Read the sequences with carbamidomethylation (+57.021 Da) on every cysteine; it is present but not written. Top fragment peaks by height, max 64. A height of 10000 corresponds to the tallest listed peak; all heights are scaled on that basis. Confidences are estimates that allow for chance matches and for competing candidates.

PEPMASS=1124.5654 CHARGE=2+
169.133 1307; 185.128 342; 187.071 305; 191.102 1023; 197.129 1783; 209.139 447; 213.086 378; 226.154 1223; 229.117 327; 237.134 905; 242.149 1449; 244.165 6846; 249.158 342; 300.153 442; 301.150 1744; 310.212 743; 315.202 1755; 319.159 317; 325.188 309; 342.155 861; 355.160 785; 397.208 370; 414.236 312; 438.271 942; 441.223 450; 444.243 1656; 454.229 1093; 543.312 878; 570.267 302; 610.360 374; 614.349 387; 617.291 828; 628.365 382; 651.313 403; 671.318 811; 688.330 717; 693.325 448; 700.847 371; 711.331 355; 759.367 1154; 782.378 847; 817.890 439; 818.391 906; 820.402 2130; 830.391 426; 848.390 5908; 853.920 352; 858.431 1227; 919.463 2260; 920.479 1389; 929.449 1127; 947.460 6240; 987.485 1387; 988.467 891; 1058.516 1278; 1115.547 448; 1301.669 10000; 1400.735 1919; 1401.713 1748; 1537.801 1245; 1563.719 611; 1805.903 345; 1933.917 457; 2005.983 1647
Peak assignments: 244.165: y2; 315.202: y3; 444.243: y4; 543.312: y5; 614.349: y6; 1301.669: y13; 1400.735: y14; 1537.801: y15; 711.331: b6; 848.390: b7; 947.460: b8; 1115.547: b10; 651.313: b12(2+); 700.847: b13(2+); 782.378: b14(2+); 817.890: b15(2+); 1933.917: b18; 226.154: y2-H2O; 693.325: b6-H2O; 929.449: b8-H2O; 249.158: a2; 919.463: a8; 169.133: int VP-CO; 187.071: int EG; 197.129: int VP; 209.139: int HV-CO; 229.117: int EV; 237.134: int HV; 242.149: int AAV; 300.153: int AVE; 325.188: int VPAG; 342.155: int GFH; 355.160: int PAGE; 397.208: int VEAP; 441.223: int GFHV; 454.229: int PAGEV; 617.291: int PAGEVY
Top hit: LYTEGFHVPAGEVYAAVEAPK - 99%
Mods: none
Calculated monoisotopic mass: 2247.1212 Da
Precursor mass error: -2.2 ppm
Share of listed intensity explained: 71%
Source protein: NADH-quinone oxidoreductase subunit D (nuoD, Q5LPR7)
Protein positions: 326-346
Stretches of unproven order: L1-F6, P9-A10, G11-E12, P20-K21

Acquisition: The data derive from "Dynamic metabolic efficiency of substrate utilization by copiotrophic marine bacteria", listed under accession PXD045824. Species listed for the study: Alteromonas macleodii and Ruegeria pomeroyi DSS-3. Protease: trypsin. Instrument = Orbitrap Fusion.